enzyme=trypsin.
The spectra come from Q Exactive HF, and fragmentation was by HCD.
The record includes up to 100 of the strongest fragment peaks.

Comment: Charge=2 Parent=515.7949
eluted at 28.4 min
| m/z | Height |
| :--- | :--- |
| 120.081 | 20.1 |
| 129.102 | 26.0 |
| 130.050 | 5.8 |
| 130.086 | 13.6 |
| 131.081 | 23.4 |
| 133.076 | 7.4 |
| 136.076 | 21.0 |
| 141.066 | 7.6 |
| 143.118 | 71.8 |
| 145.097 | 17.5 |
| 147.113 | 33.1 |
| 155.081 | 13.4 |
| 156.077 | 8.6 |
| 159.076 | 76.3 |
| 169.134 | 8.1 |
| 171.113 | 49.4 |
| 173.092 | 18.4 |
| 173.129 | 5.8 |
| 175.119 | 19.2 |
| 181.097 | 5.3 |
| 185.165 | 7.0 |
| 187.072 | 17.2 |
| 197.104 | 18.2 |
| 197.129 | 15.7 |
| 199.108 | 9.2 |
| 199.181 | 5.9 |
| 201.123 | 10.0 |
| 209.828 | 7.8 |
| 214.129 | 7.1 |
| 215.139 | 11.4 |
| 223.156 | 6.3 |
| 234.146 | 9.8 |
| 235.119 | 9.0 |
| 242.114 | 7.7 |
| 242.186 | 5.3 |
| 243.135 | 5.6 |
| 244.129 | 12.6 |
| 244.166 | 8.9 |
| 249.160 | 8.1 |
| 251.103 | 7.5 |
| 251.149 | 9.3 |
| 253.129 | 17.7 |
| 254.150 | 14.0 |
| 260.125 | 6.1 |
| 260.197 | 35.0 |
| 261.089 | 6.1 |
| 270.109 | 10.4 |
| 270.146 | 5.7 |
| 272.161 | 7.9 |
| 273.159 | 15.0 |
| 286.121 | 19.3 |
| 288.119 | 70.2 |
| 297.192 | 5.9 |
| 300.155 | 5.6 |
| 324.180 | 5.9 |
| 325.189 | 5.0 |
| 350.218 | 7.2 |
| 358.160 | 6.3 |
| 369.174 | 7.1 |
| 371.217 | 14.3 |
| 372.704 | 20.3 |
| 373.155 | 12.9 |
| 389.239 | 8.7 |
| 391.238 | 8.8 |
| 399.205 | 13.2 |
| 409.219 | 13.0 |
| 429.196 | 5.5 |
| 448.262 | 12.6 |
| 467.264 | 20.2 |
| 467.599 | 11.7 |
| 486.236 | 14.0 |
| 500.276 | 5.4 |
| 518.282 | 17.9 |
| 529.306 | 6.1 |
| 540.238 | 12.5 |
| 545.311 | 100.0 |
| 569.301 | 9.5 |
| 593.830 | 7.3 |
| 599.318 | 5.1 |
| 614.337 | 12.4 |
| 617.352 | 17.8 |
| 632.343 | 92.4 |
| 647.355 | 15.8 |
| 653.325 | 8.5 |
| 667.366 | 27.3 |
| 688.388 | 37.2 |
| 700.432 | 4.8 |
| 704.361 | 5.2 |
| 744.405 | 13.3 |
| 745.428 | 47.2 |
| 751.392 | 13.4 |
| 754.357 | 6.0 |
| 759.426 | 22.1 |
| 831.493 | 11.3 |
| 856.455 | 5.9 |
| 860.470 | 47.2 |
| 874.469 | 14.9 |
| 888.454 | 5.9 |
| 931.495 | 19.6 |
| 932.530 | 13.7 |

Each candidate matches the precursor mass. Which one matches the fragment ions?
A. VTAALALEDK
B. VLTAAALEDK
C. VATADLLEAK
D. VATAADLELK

Option D. Counting the matched b and y ions gives 6 for A, 2 for B, 7 for C and 9 for D.

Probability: 99%
Marked peaks: 129.102 [y1-H2O], 130.086 [y1-NH3], 143.118 [a2], 147.113 [y1], 171.113 [b2], 242.186 [y2-H2O], 244.129 [internal ATA], 244.166 [a3], 254.150 [b3-H2O], 260.197 [y2], 272.161 [b3], 300.155 [internal ADL], 325.189 [b4-H2O], 358.160 [internal DLE], 389.239 [y3], 429.196 [internal ADLE], 617.352 [y5], 688.388 [y6], 759.426 [y7], 860.470 [y8]